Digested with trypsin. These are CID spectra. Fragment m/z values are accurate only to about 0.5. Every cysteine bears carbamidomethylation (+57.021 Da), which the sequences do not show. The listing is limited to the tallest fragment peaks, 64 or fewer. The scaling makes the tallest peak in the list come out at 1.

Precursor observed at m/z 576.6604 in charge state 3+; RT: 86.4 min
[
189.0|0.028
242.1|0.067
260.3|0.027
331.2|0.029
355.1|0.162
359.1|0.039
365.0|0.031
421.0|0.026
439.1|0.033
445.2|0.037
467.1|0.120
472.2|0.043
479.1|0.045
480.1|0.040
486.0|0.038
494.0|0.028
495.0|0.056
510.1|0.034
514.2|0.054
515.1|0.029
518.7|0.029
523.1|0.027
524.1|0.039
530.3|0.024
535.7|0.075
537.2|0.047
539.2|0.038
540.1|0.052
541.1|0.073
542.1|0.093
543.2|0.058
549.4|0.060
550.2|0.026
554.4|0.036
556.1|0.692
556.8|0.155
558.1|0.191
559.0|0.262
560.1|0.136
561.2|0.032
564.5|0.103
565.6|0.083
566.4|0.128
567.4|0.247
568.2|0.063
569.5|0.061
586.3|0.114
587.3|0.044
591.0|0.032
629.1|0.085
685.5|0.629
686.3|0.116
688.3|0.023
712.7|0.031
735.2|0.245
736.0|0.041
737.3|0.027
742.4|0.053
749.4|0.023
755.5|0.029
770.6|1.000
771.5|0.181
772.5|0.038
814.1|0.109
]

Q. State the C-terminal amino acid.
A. Lysine [K].

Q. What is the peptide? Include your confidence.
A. TSAVLNSVLADLFHLK (99%)

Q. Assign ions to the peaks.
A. y14(2+) = 770.6 | y12(2+) = 685.5 | y13(2+) or b14(2+) = 735.2 | b6 = 586.3 | y15(2+) = 814.1 | y11(2+) = 629.1 | b6 iso1 = 587.3 | b5 = 472.2 | b4 = 359.1 | b2 = 189.0